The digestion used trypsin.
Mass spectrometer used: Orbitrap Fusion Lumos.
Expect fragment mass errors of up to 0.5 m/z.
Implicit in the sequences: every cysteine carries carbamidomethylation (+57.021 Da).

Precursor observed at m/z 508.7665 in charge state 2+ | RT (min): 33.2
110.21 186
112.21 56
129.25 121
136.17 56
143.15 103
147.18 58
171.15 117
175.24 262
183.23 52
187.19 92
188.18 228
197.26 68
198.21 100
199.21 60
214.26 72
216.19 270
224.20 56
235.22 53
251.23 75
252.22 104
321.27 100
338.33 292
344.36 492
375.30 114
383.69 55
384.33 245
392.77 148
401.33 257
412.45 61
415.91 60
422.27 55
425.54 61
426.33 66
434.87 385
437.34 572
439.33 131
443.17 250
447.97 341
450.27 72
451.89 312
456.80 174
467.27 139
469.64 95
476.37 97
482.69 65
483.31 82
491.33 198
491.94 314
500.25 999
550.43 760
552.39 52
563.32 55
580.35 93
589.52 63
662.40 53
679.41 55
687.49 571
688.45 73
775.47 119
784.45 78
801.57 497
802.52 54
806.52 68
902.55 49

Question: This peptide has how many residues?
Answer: 8 residues.

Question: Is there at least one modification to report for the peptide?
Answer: Negative.

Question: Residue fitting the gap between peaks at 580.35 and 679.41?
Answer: A gap of 99.06 fits valine (V), residue mass 99.07.

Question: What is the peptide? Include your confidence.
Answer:
* NTNHLVYR (0.99)

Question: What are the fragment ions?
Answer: immonium H = 110.21; immonium Y = 136.17; y1 = 175.24; a2 = 188.18; b2-H2O = 198.21; b2 = 216.19; y2-NH3 = 321.27; y2 = 338.33; y5^2+ = 344.36; y6^2+ = 401.33; y3 = 437.34; a4 = 439.33; b4-NH3 = 450.27; y7^2+ = 451.89; b4 = 467.27; precursor-H2O^2+ = 500.25; y4 = 550.43; a5 = 552.39; b5-NH3 = 563.32; b5 = 580.35; b6-NH3 = 662.40; b6 = 679.41; y5 = 687.49; y5 13C = 688.45; y6-NH3 = 784.45; y6 = 801.57; y6 13C = 802.52; y7 = 902.55